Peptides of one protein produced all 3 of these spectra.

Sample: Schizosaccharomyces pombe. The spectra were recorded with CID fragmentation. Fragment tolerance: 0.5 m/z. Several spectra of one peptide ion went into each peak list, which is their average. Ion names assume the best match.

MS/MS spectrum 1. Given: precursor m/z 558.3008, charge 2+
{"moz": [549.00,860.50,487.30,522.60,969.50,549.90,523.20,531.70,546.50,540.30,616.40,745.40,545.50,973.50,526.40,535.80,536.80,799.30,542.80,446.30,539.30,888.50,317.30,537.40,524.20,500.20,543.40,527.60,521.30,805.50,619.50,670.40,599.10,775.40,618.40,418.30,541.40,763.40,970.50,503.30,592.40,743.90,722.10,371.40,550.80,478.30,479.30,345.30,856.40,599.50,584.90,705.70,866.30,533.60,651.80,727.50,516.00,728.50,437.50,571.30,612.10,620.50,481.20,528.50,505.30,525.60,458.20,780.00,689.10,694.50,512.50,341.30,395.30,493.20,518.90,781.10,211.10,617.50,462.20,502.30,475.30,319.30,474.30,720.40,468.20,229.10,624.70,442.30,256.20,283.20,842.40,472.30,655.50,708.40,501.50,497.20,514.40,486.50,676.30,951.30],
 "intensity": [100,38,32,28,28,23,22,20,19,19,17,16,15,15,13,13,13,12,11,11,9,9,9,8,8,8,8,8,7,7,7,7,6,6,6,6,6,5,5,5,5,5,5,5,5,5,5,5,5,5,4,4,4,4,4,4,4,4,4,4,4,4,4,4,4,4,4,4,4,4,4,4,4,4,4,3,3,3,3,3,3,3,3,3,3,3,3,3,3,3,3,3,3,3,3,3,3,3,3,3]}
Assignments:
317.30,y3 +GLK
446.30,y4 +E
545.50,y5 +V
616.40,y6 +A
745.40,y7 +E
860.50,y8 +D
973.50,y9 +I
487.30,y9^2
256.20,b3 +AAI
500.20,b5 +DE
571.30,b6 +A
670.40,b7 +V
799.30,b8 +E
856.40,b9 +G
969.50,b10 +L
549.00,precursor-H2O^2
617.50,y6 iso1
970.50,b10 iso1
Peptide: AAIDEAVEGLK
How sure: 99%

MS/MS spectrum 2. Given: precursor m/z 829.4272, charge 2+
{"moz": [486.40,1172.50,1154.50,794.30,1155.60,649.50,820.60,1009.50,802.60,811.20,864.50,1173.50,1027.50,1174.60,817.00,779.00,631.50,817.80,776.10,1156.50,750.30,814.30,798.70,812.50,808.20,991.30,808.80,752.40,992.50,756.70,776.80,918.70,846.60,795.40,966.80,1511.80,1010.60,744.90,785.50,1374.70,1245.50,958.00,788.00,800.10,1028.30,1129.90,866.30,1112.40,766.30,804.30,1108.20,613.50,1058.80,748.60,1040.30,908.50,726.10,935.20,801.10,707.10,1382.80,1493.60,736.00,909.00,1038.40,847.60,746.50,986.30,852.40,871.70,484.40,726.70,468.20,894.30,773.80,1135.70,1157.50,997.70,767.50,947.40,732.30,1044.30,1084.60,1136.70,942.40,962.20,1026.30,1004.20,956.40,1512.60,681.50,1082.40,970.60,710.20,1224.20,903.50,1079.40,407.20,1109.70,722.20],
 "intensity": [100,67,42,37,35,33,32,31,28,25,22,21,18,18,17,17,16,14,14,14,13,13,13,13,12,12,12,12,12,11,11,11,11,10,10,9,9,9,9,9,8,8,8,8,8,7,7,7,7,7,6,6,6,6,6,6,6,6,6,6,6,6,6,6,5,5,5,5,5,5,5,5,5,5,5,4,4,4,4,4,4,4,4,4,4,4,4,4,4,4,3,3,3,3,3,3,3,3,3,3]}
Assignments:
486.40,y4
649.50,y5 +Y
750.30,y6 +T
864.50,y7 +N
1027.50,y8 +Y
1245.50,y10 +AF
1374.70,y11 +E
484.40,b5
631.50,b6 +F
794.30,b7 +Y
908.50,b8 +N
1009.50,b9 +T
1172.50,b10 +Y
1382.80,b12 +PL
1511.80,b13 +E
468.20,y4-H2O
1154.50,b10-H2O
820.60,precursor-H2O^2
795.40,b7 iso1
1010.60,b9 iso1
1028.30,y8 iso1
1155.60,b10-H2O iso1
1173.50,b10 iso1
Peptide: GLIEAFYNTYPLEK
How sure: 99%

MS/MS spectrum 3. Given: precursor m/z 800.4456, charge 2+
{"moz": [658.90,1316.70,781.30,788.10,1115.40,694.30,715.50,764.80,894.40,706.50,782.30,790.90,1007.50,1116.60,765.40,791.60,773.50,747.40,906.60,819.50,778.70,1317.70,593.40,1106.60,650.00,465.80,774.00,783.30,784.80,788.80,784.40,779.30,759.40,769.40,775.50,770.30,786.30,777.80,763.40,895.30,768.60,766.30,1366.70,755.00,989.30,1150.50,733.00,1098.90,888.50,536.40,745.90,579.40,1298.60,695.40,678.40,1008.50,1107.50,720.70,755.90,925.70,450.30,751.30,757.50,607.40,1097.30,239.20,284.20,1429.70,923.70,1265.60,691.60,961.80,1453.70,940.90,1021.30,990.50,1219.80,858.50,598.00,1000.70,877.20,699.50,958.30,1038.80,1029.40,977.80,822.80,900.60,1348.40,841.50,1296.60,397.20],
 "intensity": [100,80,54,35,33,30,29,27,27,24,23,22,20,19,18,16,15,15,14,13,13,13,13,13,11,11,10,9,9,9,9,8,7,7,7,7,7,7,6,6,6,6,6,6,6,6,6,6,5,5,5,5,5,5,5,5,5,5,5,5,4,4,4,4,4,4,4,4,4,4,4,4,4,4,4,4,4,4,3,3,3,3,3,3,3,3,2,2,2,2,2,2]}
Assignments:
450.30,y4
579.40,y5 +E
694.30,y6 +D
781.30,y7 +S
894.40,y8 +L
1007.50,y9 +I
1106.60,y10 +V
1316.70,y12 +PI
658.90,y12^2
1429.70,y13 +I
715.50,y13^2
764.80,y14^2 +V
284.20,b3 +AVI
593.40,b6 +PIV
706.50,b7 +I
819.50,b8 +L
906.60,b9 +S
1265.60,b12 +DED
1366.70,b13 +T
1453.70,b14 +S
763.40,y7-H2O
1298.60,y12-H2O
650.00,y12-H2O^2
888.50,b9-H2O
791.60,precursor-H2O^2
695.40,y6 iso1
782.30,y7 iso1
895.30,y8 iso1
1008.50,y9 iso1
1107.50,y10 iso1
1317.70,y12 iso1
Peptide: AVIPIVILSDEDTSK
How sure: 99%

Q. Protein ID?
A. Uncharacterized protein P25A2.03 (SPCP25A2.03, Q9URT2).

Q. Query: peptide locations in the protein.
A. GLIEAFYNTYPLEK (6-19), AVIPIVILSDEDTSK (351-365), AAIDEAVEGLK (418-428).

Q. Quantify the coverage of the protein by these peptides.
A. Of 752 residues, they cover 40 (5%).